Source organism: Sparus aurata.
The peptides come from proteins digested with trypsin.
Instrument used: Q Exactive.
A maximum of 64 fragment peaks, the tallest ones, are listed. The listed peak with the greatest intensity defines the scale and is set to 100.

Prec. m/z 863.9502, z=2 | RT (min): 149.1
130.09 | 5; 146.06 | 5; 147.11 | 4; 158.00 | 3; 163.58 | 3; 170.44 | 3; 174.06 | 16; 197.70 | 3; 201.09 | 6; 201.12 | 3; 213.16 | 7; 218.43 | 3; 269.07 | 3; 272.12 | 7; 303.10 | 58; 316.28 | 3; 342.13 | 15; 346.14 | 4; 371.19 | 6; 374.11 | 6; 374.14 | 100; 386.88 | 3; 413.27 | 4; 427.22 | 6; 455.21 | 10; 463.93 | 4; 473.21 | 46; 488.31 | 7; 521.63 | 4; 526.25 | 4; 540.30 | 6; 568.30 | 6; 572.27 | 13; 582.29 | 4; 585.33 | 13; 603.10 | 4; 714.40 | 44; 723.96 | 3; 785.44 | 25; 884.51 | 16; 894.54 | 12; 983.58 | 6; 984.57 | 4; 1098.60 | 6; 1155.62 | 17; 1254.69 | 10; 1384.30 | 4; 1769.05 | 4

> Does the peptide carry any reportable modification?
Yes: acetylation on the N-terminus.

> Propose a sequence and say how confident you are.
(+42.01)-MEAVVGDVVAPEDLLK
Probability: 99%

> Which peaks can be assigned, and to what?
130.09 y(1)-NH3
146.06 a(1)
147.11 y(1)
174.06 b(1)
201.09 internal EA
272.12 internal VGD
303.10 b(2)
342.13 internal PED
346.14 a(3)
371.19 internal VVGD
374.14 b(3)
455.21 internal PEDL
473.21 b(4)
488.31 y(4)
568.30 internal PEDLL
572.27 b(5)
714.40 y(6)
785.44 y(7)
884.51 y(8)
983.58 y(9)
1098.60 y(10)
1155.62 y(11)
1254.69 y(12)

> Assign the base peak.
The signal at m/z 374.14 corresponds to b(3), namely the first 3 residues (MEA), charge 1+.